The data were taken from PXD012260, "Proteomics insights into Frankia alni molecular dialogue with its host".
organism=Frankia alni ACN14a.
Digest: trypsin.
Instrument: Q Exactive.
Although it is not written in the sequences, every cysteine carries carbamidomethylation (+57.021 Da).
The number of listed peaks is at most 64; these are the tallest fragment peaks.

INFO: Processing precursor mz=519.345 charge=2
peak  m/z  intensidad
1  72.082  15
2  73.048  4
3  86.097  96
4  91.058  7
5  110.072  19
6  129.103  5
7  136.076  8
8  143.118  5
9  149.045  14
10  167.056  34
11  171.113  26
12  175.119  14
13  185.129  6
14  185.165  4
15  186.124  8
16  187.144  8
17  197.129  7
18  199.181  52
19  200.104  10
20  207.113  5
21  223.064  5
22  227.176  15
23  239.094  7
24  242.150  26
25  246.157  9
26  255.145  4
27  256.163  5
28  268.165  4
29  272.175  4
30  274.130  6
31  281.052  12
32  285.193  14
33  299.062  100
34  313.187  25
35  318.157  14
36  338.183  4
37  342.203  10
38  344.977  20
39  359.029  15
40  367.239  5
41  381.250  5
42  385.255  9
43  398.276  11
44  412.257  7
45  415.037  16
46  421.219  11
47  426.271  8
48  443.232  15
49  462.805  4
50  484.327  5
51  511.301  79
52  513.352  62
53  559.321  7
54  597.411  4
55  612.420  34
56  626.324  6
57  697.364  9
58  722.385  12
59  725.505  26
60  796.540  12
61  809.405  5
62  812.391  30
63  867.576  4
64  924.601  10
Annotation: 513.352 is y4; 612.420 is y5; 725.505 is y6; 796.540 is y7; 867.576 is y8; 924.601 is y9; 462.805 is y9^2; 171.113 is b2; 242.150 is b3; 313.187 is b4; 426.271 is b5; 129.103 is y1-H2O; 143.118 is a2; 285.193 is a4; 398.276 is a5; 200.104 is internal GAA; 381.250 is internal ALVP; 72.082 is immonium V; 86.097 is immonium L/I
Proposed sequence: LGAALVPIRK, confident
PTMs: none
Elemental formula: C48H88N14O11
Matched intensity: 38%
Protein: Adenine phosphoribosyltransferase (apt, Q0RNU1)
Taxon: Frankia alni
Residues the ladder does not order: P7-K10
Another precursor seems to contribute: LLDADPAAPR (2+, m/z 519.78): 175.119 is y1; 227.176 is b2; 342.203 is b3; 511.301 is y5; 626.324 is y6; 697.364 is y7; 812.391 is y8